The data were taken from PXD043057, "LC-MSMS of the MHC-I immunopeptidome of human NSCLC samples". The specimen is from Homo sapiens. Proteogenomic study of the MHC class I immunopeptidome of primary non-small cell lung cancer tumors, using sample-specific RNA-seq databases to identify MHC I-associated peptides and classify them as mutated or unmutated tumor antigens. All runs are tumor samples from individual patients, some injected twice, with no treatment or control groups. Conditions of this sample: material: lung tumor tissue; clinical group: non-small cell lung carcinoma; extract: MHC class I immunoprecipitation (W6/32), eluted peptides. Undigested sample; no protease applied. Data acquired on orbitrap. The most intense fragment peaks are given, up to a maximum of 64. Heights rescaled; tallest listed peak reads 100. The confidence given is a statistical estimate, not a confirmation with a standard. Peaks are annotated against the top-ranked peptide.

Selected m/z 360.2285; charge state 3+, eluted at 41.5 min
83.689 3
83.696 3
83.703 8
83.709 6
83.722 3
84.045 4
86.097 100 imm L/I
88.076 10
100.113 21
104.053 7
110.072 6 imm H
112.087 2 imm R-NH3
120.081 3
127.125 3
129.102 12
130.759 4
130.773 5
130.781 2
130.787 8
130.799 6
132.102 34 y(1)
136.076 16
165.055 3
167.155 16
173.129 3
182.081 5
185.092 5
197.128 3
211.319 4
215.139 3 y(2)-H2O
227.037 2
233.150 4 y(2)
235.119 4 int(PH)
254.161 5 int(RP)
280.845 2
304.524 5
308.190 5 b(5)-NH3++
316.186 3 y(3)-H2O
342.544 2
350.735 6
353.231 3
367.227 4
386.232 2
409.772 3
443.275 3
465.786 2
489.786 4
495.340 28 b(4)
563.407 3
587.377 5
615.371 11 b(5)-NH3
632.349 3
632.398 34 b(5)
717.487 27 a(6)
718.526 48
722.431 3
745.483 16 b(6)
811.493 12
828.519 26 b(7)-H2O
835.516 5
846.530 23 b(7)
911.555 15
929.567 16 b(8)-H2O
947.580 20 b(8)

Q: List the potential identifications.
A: KIRPHITTL 99%

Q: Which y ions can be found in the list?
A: y1 and y2.